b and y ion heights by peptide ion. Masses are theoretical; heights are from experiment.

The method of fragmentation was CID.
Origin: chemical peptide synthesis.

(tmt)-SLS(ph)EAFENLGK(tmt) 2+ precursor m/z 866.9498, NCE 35
> 317.202; 0.160 (b1)
> 376.276; 0.570 (y1)
> 430.286; 0.170 (b2)
> 433.297; 0.340 (y2)
> 468.771; 0.050 (y6^2+)
> 504.290; 0.040 (y7^2+)
> 546.381; 0.270 (y3)
> 568.811; 0.070 (y8^2+)
> 597.285; 1.000 (b3)
> 652.310; 0.060 (y9^2+)
> 660.424; 0.570 (y4)
> 708.852; 0.080 (y10^2+)
> 726.327; 0.100 (b4)
> 789.467; 0.590 (y5)
> 797.364; 0.300 (b5)
> 936.535; 0.430 (y6)
> 944.433; 0.160 (b6)
> 1007.572; 0.470 (y7)
> 1073.475; 0.240 (b7)
> 1136.615; 0.590 (y8)
> 1187.518; 0.120 (b8)
> 1300.602; 0.100 (b9)
> 1303.613; 0.080 (y9)
> 1357.624; 0.140 (b10)
> 1416.697; 0.040 (y10)

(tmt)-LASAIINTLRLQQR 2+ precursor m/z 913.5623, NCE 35
> 303.178; 0.071 (y2)
> 343.254; 0.607 (b1)
> 414.291; 0.428 (b2)
> 431.236; 0.071 (y3)
> 501.323; 0.286 (b3)
> 544.320; 0.357 (y4)
> 571.344; 0.179 (y9^2+)
> 572.361; 0.643 (b4)
> 627.886; 1.000 (y10^2+)
> 641.906; 0.143 (b10^2+)
> 663.404; 0.143 (y11^2+)
> 685.445; 0.821 (b5)
> 698.448; 0.143 (b11^2+)
> 700.421; 0.214 (y5)
> 706.920; 0.143 (y12^2+)
> 742.439; 0.214 (y13^2+)
> 762.477; 0.250 (b12^2+)
> 798.529; 0.714 (b6)
> 813.505; 0.393 (y6)
> 826.506; 0.821 (b13^2+)
> 1013.619; 0.179 (b8)
> 1028.596; 0.107 (y8)
> 1126.703; 0.071 (b9)
> 1141.680; 0.143 (y9)
> 1254.764; 0.107 (y10)
> 1282.804; 0.286 (b10)
> 1325.801; 0.071 (y11)
> 1395.889; 0.322 (b11)
> 1412.833; 0.143 (y12)
> 1483.870; 0.286 (y13)
> 1523.947; 0.179 (b12)
> 1652.006; 0.714 (b13)

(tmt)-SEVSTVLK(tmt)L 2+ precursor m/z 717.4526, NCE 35
> 445.300; 0.040 (y6^2+)
> 446.245; 0.860 (b2)
> 489.360; 0.520 (y2)
> 545.313; 0.490 (b3)
> 602.444; 0.620 (y3)
> 632.345; 0.220 (b4)
> 651.905; 1.000 (b8^2+)
> 701.512; 0.170 (y4)
> 733.393; 0.290 (b5)
> 802.560; 0.270 (y5)
> 832.461; 0.470 (b6)
> 889.592; 0.710 (y6)
> 945.545; 0.440 (b7)
> 988.660; 0.450 (y7)
> 1117.703; 0.190 (y8)

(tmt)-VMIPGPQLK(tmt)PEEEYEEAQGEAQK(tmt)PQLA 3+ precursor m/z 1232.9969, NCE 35
> 428.250; 0.020 (y4)
> 460.279; 0.200 (b2)
> 557.327; 0.020 (y8^2+)
> 573.363; 0.330 (b3)
> 670.416; 0.020 (b4)
> 711.949; 0.210 (b9^2+)
> 727.437; 0.030 (b5)
> 760.475; 0.030 (b10^2+)
> 785.508; 0.100 (y5)
> 824.490; 0.060 (b6)
> 824.997; 0.020 (b11^2+)
> 889.518; 0.120 (b12^2+)
> 895.960; 0.060 (y14^2+)
> 913.567; 0.060 (y6)
> 952.549; 0.030 (b7)
> 954.039; 0.060 (b13^2+)
> 960.481; 0.010 (y15^2+)
> 984.604; 0.180 (y7)
> 1035.571; 0.070 (b14^2+)
> 1065.633; 0.050 (b8)
> 1089.524; 0.020 (y17^2+)
> 1100.092; 0.130 (b15^2+)
> 1113.646; 0.060 (y8)
> 1138.050; 0.040 (y18^2+)
> 1164.614; 0.140 (b16^2+)
> 1170.668; 0.300 (y9)
> 1200.132; 0.200 (b17^2+)
> 1264.161; 0.160 (b18^2+)
> 1292.672; 0.030 (b19^2+)
> 1298.727; 0.030 (y10)
> 1316.679; 0.040 (y19^2+)
> 1357.193; 0.210 (b20^2+)
> 1369.764; 0.100 (y11)
> 1373.221; 0.030 (y20^2+)
> 1392.712; 0.090 (b21^2+)
> 1422.891; 0.110 (b9)
> 1456.741; 0.120 (b22^2+)
> 1485.777; 0.050 (y22^2+)
> 1498.806; 0.070 (y12)
> 1514.287; 0.040 (y23^2+)
> 1562.814; 1.000 (y24^2+)
> 1619.356; 0.020 (y25^2+)
> 1627.849; 0.050 (y13)
> 1635.370; 0.150 (b23^2+)
> 1684.876; 0.110 (y26^2+)
> 1790.912; 0.040 (y14)
> 1919.955; 0.030 (y15)

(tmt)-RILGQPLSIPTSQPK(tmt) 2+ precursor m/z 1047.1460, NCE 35
> 376.276; 0.312 (y1)
> 473.328; 0.688 (y2)
> 604.390; 0.062 (b9^2+)
> 648.890; 0.375 (y10^2+)
> 669.461; 0.062 (b4)
> 688.419; 0.250 (y4)
> 703.440; 0.062 (b11^2+)
> 746.956; 0.312 (b12^2+)
> 797.519; 0.312 (b5)
> 859.512; 0.188 (b14^2+)
> 886.520; 1.000 (y6)
> 999.604; 0.188 (y7)
> 1007.656; 0.250 (b7)
> 1086.636; 0.125 (y8)
> 1094.688; 0.125 (b8)
> 1207.772; 0.812 (b9)
> 1296.772; 0.125 (y10)
> 1304.825; 0.062 (b10)
> 1405.873; 0.125 (b11)
> 1620.964; 0.688 (b13)
> 1718.016; 0.125 (b14)

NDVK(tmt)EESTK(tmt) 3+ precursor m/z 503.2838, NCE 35
> 188.642; 0.010 (y1^2+)
> 230.077; 0.280 (b2)
> 239.165; 0.010 (y2^2+)
> 329.146; 0.280 (b3)
> 343.705; 0.220 (b4^2+)
> 347.203; 0.020 (y4^2+)
> 376.276; 0.450 (y1)
> 408.227; 0.210 (b5^2+)
> 411.724; 0.050 (y5^2+)
> 472.748; 0.700 (b6^2+)
> 477.323; 0.490 (y2)
> 516.264; 0.080 (b7^2+)
> 564.355; 1.000 (y3)
> 566.788; 0.100 (b8^2+)
> 590.353; 0.680 (y6^2+)
> 639.887; 0.270 (y7^2+)
> 686.403; 0.110 (b4)
> 693.398; 0.210 (y4)
> 697.401; 0.020 (y8^2+)
> 815.446; 0.040 (b5)
> 822.441; 0.100 (y5)

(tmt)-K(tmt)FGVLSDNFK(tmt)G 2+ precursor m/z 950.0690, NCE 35
> 433.297; 0.120 (y2)
> 502.339; 0.010 (b5^2+)
> 545.855; 0.010 (b6^2+)
> 580.366; 0.090 (y3)
> 587.428; 0.380 (b1)
> 603.368; 0.110 (b7^2+)
> 656.859; 0.020 (y10^2+)
> 660.390; 0.060 (b8^2+)
> 694.409; 0.890 (y4)
> 733.924; 0.020 (b9^2+)
> 734.497; 0.180 (b2)
> 791.518; 0.160 (b3)
> 809.435; 0.090 (y5)
> 890.586; 0.290 (b4)
> 896.468; 0.250 (y6)
> 912.553; 0.390 (b10^2+)
> 1003.670; 0.210 (b5)
> 1009.552; 0.230 (y7)
> 1090.703; 0.090 (b6)
> 1108.620; 0.090 (y8)
> 1165.641; 0.220 (y9)
> 1205.729; 1.000 (b7)
> 1312.710; 0.380 (y10)
> 1319.772; 0.090 (b8)
> 1466.841; 0.090 (b9)

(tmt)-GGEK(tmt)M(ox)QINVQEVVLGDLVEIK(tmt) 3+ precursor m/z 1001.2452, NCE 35
> 359.239; 0.027 (y4^2+)
> 376.276; 0.301 (y1)
> 415.760; 0.014 (b4^2+)
> 473.256; 0.055 (b3)
> 489.360; 0.205 (y2)
> 501.805; 0.014 (y7^2+)
> 553.307; 0.041 (b6^2+)
> 558.347; 0.014 (y8^2+)
> 607.882; 0.027 (y9^2+)
> 609.849; 0.041 (b7^2+)
> 618.402; 0.329 (y3)
> 657.416; 0.027 (y10^2+)
> 666.871; 0.192 (b8^2+)
> 716.405; 0.178 (b9^2+)
> 717.471; 0.329 (y4)
> 721.937; 0.068 (y11^2+)
> 780.434; 0.288 (b10^2+)
> 785.966; 0.041 (y12^2+)
> 830.514; 0.397 (b4)
> 844.956; 0.671 (b11^2+)
> 892.522; 0.027 (y14^2+)
> 894.490; 1.000 (b12^2+)
> 944.024; 0.877 (b13^2+)
> 945.582; 0.288 (y6)
> 949.064; 0.110 (y15^2+)
> 977.549; 0.082 (b5)
> 1002.603; 0.041 (y7)
> 1029.077; 0.164 (b15^2+)
> 1086.590; 0.562 (b16^2+)
> 1105.608; 0.027 (b6)
> 1115.687; 0.411 (y8)
> 1143.132; 0.425 (b17^2+)
> 1192.667; 0.356 (b18^2+)
> 1214.756; 0.260 (y9)
> 1218.692; 0.055 (b7)
> 1257.188; 0.343 (b19^2+)
> 1265.240; 0.014 (y18^2+)
> 1313.824; 0.315 (y10)
> 1329.761; 0.027 (y19^2+)
> 1332.735; 0.027 (b8)
> 1358.272; 0.014 (y20^2+)
> 1431.803; 0.041 (b9)
> 1442.867; 0.055 (y11)
> 1570.925; 0.055 (y12)